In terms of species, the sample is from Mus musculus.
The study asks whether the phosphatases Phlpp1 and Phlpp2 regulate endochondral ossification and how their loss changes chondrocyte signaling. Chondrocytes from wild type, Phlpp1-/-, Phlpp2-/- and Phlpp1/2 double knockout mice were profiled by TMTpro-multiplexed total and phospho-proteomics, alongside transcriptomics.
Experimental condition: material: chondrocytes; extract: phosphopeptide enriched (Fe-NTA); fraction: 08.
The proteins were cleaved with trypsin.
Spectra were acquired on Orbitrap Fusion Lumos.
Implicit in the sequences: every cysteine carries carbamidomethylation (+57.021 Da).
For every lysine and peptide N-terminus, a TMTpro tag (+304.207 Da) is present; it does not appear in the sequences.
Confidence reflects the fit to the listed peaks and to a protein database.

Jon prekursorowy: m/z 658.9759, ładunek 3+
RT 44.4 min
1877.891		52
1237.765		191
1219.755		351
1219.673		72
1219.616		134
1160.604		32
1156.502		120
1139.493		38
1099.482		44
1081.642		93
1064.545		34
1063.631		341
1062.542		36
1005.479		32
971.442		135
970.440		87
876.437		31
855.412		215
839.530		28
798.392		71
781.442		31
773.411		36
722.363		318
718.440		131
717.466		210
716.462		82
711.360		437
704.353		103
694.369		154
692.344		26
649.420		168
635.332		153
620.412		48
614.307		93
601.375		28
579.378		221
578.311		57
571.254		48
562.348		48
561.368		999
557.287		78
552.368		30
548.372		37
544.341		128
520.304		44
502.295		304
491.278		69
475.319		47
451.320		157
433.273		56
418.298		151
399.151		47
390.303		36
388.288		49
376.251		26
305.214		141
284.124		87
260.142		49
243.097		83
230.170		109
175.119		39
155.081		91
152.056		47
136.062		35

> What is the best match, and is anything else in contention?
GESGSPGEN(deam)GSPGPMGPR, secure

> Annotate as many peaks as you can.
y1 at 175.12 | PGE internal at 284.12 | intact tag at 305.21 | PGEN(deam) internal at 399.15 | b2 at 491.28 | y5 at 557.29 | b3 at 578.31 | y6 at 614.31 | b4 at 635.33 | a5 at 694.37 | b5-H2O at 704.35 | y7 at 711.36 | b5 at 722.36 | y8 at 798.39 | y9 at 855.41 | b7 at 876.44 | y10 at 970.44 | b8 at 1005.48 | y11 at 1099.48 | y12 at 1156.50

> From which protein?
Collagen alpha-1(II) chain (Col2a1, P28481), residues 309 to 326.

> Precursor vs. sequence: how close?
With a calculated m/z of 658.9764, the error comes to -0.8 ppm.